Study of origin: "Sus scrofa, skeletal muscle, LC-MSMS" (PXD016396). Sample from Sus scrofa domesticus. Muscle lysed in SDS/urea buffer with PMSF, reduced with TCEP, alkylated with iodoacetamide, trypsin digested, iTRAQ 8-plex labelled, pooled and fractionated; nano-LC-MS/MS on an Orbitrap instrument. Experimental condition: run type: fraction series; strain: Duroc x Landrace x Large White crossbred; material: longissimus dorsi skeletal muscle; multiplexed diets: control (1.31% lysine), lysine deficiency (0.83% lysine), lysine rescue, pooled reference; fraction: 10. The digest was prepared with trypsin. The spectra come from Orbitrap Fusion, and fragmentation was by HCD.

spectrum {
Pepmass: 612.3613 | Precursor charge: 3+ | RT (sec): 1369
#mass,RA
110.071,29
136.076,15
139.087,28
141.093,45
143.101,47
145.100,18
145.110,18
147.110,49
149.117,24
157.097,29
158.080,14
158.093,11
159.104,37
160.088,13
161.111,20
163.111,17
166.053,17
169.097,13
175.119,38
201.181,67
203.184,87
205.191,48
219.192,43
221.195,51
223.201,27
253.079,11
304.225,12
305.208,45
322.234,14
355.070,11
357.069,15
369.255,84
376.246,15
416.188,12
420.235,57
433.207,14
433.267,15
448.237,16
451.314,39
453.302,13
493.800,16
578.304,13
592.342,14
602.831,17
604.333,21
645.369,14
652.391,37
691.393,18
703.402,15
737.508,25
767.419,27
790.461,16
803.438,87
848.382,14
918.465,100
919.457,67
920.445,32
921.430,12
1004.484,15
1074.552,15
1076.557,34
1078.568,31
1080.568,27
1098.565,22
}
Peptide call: (itraq8)-K(itraq8)PAYDGGSK(itraq8) [99%]
Mods: an iTRAQ 8-plex tag on the N-terminus, an iTRAQ 8-plex tag on K1 and an iTRAQ 8-plex tag on K9; Elemental formula: C61[13C]21H135N20[15N]3O23; Theoretical neutral mass: 1834.0717 Da; Share of listed intensity explained: 16%; Backbone bonds with an ion: 5 of 8; Observed mass: 1834.062 Da; Residues the ladder does not order: P2-A3, G6-S8
Ions assigned:
ion	m/z
Imm-Y	136.076
b1^2	369.255
y1	451.314
b3^2	453.302
b5^2	592.342
y4	652.391
b1	737.508
y5	767.419
y8-H2O	1080.568
y8	1098.565